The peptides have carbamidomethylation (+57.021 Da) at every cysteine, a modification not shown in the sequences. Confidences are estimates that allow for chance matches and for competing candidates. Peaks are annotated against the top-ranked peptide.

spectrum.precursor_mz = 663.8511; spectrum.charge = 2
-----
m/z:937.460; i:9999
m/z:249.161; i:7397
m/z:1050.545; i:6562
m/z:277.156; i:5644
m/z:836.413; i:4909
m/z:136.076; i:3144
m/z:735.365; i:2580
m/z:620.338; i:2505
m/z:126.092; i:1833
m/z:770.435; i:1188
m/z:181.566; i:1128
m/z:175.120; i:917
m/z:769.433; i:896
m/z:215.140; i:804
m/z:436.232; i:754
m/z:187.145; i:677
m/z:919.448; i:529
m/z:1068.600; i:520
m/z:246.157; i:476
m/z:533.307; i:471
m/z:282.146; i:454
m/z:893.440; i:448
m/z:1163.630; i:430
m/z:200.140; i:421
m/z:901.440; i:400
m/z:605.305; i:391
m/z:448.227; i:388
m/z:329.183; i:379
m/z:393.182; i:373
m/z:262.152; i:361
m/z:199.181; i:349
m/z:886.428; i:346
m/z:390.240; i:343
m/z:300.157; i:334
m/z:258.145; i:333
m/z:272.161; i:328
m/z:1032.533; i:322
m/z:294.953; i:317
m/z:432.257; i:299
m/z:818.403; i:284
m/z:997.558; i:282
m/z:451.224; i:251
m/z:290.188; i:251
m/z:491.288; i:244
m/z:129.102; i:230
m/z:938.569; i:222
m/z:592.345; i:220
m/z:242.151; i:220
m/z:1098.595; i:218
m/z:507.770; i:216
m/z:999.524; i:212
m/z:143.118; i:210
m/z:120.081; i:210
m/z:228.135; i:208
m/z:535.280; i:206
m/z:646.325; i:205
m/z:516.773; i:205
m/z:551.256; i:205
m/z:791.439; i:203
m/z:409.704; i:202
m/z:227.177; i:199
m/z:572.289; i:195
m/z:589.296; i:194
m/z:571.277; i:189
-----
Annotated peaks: 126.09 imm K(ac)-NH3, 136.08 imm Y, 143.12 imm K(ac), 175.12 y1+, 187.15 internal-IT-CO, 199.18 internal-LI-CO, 215.14 internal-IT, 227.18 internal-LI, 249.16 a2+, 258.15 internal-K[Acetyl]S, 262.15 y2+, 272.16 internal-TK[Acetyl], 277.16 b2+, 390.24 b3+, 409.70 y7-H2O++, 432.26 y3+, 491.29 b4+, 516.77 y9-H2O++, 533.31 y4+, 620.34 y5+, 735.37 y6+, 818.40 y7-H2O+, 836.41 y7+, 919.45 y8-H2O+, 937.46 y8+, 1032.53 y9-H2O+, 1050.55 y9+, 1163.63 y10+
ID: YLITTDSTK[Acetyl]SR
Probability correct: 99%
Modified residues: acetylation on K9
Chemical formula: C57H95N15O21
Calculated mass: 1325.6827 Da
Mass error: +3.7 ppm
Bond coverage: 10 of 10
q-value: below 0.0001
Protein's organism: Saccharomyces cerevisiae
Neutral mass: 1325.688 Da
Order not shown by the fragments: none

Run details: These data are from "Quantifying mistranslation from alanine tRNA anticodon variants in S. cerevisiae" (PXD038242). Organism of origin: Saccharomyces cerevisiae. Conditions of this sample: material: cells; medium: medium lacking leucine and uracil. Digestion protease: trypsin. Spectra were recorded on Orbitrap Eclipse using HCD fragmentation.